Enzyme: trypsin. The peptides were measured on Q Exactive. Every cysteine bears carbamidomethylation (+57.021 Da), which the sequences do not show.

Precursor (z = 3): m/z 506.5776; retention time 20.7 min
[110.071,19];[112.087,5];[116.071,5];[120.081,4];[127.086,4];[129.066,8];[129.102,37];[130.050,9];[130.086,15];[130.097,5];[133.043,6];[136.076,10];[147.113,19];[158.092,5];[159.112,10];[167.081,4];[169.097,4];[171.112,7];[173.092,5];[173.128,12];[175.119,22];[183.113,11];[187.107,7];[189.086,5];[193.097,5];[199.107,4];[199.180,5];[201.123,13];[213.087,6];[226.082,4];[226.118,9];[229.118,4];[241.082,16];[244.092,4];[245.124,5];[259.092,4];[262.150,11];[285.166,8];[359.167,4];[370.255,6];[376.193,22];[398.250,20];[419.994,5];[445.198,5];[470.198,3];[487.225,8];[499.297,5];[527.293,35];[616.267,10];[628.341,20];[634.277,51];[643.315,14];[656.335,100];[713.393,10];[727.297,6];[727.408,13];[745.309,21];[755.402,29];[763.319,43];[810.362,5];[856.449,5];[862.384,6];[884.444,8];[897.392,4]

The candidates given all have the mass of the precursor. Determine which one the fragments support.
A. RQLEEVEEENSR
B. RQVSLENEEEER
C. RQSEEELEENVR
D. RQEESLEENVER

RQLEEVEEENSR, labeled A. Per candidate, the matched b and y ions number 12 for A, 3 for B, 2 for C and 2 for D.

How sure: 99%
Peak assignments:
mz,ion
112.087,imm. R-NH3
158.092,y1-NH3
175.119,y1
201.123,int. EV-CO
226.082,int. EN-H2O
229.118,int. EV
241.082,int. EE-H2O
244.092,int. EN
245.124,y2-NH3
259.092,int. EE
262.150,y2
285.166,b2
359.167,y3-NH3
370.255,a3
376.193,y3
398.250,b3
487.225,y4-H2O
499.297,a4
527.293,b4
616.267,y5-H2O
628.341,a5
634.277,y5
656.335,b5
727.408,a6
745.309,y6-H2O
755.402,b6
763.319,y6
856.449,a7
862.384,y7
884.444,b7